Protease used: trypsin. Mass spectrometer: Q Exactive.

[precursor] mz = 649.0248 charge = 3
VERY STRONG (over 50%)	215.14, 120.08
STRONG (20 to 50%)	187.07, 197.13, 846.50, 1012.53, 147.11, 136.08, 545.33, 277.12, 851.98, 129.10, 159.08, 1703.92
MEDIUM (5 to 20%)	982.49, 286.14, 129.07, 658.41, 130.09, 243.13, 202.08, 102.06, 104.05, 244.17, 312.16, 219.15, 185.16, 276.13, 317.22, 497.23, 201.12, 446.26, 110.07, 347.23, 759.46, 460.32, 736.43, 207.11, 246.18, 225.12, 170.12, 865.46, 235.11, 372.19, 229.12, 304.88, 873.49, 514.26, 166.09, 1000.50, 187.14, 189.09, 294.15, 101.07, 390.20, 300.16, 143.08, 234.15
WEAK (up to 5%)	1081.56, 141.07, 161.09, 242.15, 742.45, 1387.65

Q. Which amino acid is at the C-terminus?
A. Lysine (K)

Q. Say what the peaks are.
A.
ion	m/z
y1	147.11
y2	246.18
y3	317.22
y4	446.26
y5	545.33
y6	658.41
y7	759.46
y8	846.50
y16^2	851.98
b2	243.13
b9	1000.50
y1-H2O	129.10
y1-NH3	130.09
b2-H2O	225.12
b3-H2O	312.16
b5-H2O	497.23
b9-H2O	982.49
b10-H2O	1081.56
a1	102.06
a2	215.14
int VEA	300.16

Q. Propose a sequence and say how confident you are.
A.
1. EISNALRDTVSTIVEAVK - 99%

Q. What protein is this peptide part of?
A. Cell shape-determining protein MreB (mreB, Q01465), residues 248 to 265.